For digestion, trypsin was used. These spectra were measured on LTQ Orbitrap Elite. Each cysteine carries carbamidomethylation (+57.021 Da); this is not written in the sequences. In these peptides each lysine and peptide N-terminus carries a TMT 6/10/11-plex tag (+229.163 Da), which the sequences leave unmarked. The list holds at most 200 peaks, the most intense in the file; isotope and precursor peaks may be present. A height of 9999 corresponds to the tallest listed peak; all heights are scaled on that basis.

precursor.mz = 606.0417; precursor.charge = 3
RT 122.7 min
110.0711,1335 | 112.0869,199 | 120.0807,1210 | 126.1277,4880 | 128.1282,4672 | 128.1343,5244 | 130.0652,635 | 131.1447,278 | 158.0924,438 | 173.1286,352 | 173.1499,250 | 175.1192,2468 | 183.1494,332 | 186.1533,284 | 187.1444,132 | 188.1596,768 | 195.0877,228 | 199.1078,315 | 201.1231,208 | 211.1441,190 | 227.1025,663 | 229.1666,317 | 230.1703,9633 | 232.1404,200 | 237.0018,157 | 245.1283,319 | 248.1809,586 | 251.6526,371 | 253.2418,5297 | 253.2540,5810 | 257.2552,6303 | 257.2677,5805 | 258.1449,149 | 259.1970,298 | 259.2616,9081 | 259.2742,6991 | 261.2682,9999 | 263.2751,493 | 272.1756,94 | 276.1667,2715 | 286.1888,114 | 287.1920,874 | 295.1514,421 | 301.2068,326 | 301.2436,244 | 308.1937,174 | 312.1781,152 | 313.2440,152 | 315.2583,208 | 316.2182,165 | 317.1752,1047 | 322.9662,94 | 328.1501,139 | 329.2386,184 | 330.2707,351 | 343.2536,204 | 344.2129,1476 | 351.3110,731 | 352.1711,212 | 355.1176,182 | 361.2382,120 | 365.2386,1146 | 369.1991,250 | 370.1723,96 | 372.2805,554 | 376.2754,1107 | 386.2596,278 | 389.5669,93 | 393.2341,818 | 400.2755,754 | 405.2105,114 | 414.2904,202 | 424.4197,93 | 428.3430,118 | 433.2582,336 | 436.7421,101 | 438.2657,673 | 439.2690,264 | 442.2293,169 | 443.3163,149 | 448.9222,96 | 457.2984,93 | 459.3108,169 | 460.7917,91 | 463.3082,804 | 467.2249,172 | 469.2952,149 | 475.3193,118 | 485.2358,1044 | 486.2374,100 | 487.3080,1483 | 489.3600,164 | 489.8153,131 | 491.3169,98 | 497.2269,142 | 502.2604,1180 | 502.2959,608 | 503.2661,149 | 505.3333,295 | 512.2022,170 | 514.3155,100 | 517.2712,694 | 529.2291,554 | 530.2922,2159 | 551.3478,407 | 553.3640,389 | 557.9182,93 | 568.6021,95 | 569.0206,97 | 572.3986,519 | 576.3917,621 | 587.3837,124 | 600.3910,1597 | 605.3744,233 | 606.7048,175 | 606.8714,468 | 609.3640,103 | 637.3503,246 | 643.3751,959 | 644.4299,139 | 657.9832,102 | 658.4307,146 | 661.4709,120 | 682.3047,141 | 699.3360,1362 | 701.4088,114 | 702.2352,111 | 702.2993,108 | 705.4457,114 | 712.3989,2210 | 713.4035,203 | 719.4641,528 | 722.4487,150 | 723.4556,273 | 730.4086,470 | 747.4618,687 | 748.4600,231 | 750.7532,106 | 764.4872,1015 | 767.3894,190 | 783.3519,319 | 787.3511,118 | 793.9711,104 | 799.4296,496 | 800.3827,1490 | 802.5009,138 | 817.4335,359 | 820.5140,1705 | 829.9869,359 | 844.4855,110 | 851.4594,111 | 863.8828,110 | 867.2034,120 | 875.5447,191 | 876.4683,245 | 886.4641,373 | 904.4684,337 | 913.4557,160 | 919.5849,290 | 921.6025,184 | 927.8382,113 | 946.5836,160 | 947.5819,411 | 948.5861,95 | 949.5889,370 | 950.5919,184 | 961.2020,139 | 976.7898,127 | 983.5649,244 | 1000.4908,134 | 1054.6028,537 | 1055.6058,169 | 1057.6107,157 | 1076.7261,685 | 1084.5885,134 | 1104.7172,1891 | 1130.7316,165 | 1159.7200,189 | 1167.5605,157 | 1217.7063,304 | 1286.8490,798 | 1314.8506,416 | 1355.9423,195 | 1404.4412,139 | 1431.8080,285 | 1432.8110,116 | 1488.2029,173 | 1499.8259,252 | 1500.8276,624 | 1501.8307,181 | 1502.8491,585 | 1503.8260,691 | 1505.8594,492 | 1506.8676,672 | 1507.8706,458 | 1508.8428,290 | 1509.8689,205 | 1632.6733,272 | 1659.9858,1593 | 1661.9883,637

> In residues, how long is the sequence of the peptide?
The peptide is 12 residues long.

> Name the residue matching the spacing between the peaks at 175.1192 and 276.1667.
Delta = 101.0475; match: threonine (T) (residue mass 101.0477).

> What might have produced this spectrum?
GISLFKPIPETR (confidence 99%)

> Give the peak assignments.
112.0869 [imm R-NH3], 120.0807 [imm F], 126.1277 [tag reporter], 128.1282 [tag reporter], 128.1343 [tag reporter], 131.1447 [tag reporter], 158.0924 [y1-NH3], 175.1192 [y1], 230.1703 [whole tag], 259.1970 [a1], 276.1667 [y2], 287.1920 [b1], 372.2805 [a2], 400.2755 [b2], 405.2105 [y3], 459.3108 [a3], 469.2952 [b3-H2O], 485.2358 [y4-NH3], 486.2374 [y4-NH3 M+1], 487.3080 [b3], 502.2604 [y4], 503.2661 [y4 M+1], 572.3986 [a4], 600.3910 [b4], 712.3989 [y6], 713.4035 [y6 M+1], 719.4641 [a5], 747.4618 [b5], 748.4600 [b5 M+1], 1076.7261 [a6], 1104.7172 [b6], 1314.8506 [b8]
Apparently also in the isolation window: NWLSSSLTGLCGHR [z=3] - 312.1781 [y2], 369.1991 [y3], 529.2291 [y4], 530.2922 [b2], 643.3751 [b3], 699.3360 [y6], 730.4086 [b4], 800.3827 [y7], 904.4684 [b6]